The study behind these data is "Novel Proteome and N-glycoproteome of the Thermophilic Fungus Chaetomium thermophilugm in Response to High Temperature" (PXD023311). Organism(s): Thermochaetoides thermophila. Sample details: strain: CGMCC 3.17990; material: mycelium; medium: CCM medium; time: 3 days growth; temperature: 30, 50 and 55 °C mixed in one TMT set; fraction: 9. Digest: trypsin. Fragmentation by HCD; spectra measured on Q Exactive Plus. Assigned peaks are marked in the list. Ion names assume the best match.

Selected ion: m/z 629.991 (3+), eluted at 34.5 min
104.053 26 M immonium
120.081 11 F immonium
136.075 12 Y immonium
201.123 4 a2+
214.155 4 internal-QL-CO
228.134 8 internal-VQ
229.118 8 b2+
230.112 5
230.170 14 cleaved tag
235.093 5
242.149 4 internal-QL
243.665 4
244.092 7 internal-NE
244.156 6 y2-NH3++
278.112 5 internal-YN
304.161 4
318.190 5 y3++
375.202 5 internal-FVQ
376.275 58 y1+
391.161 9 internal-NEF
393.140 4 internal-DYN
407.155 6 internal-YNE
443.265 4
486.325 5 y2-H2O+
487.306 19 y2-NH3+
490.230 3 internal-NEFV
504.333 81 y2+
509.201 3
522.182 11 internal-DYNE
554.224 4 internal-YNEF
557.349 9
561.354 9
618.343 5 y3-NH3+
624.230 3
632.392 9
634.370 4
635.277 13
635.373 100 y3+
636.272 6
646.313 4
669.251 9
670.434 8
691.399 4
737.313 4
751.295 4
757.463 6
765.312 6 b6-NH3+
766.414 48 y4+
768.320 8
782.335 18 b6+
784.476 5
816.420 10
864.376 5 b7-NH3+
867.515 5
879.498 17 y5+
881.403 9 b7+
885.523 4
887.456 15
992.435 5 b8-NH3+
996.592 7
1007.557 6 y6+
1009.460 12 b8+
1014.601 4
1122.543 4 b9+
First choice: IDYNEFVQLMMQK(tmt) (high, 99%)
Mods: a TMT 6/10/11-plex tag on K13; Theoretical neutral mass: 1886.9473 Da; From protein: Calmodulin (CTHT_0067840, G0SGW8); Location: 137-149; Precursor neutral mass: 1886.951 Da; Order taken from the database: I1-D2, Y3-F6